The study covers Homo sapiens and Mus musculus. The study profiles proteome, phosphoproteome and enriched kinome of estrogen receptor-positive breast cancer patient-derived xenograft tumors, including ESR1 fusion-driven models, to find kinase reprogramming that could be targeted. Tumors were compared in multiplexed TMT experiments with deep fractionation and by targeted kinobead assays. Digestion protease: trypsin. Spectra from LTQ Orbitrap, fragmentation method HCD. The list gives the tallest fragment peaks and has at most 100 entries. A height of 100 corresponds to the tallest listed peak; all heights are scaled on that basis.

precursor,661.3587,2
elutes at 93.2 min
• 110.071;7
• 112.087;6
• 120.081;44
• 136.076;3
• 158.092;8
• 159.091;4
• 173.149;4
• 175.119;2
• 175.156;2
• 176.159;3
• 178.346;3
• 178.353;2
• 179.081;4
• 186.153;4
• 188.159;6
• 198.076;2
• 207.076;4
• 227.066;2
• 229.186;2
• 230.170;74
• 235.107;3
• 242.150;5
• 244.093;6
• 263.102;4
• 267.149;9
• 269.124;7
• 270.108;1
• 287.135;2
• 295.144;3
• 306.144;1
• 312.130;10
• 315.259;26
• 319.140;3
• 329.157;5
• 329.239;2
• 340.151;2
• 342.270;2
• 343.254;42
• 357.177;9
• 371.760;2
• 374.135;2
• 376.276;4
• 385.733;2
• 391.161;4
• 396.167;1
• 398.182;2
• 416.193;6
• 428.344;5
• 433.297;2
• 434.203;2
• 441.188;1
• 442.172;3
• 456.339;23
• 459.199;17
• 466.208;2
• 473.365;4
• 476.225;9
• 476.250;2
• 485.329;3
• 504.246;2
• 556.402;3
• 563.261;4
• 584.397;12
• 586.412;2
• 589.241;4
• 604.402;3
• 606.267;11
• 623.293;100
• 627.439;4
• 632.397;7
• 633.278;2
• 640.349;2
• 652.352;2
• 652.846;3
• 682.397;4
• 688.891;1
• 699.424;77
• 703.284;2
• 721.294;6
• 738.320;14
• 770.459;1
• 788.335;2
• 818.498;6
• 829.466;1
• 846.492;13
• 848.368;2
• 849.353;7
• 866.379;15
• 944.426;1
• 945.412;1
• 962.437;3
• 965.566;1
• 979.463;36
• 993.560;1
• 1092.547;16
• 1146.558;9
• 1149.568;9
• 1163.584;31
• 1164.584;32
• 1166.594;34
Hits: {"(+229.16)-LLQDFFN(-17.03)GR": "75%"}
Measured neutral mass: 1320.703 Da
Peaks accounted for: y5 = 623.293; b4 = 699.424; intact tag = 230.170; F immonium = 120.081; b1 = 343.254; y8 = 979.463; a1 = 315.259; b2 = 456.339; y4-NH3 = 459.199; y7 = 866.379; y6 = 738.320; b5 = 846.492; b3 = 584.397; y5-NH3 = 606.267; y3-NH3 = 312.130; LQD internal = 357.177; FF-CO internal = 267.149; y4 = 476.225; y1-NH3 = 158.092; y7-NH3 = 849.353; QD internal = 244.093; a5 = 818.498; y6-NH3 = 721.294; R-NH3 immonium = 112.087; y3 = 329.157; LQ internal = 242.150; a2 = 428.344; QDF internal = 391.161; DF internal = 263.102; b4-NH3 = 682.397; FF internal = 295.144; a3 = 556.402; DF-CO internal = 235.107; p-NH3++ = 652.846; y8-NH3 = 962.437; y7-H2O = 848.368; LQDF internal = 504.246; y1 = 175.119; p-H2O++ = 652.352; b6 = 993.560; a6 = 965.566; b5-NH3 = 829.466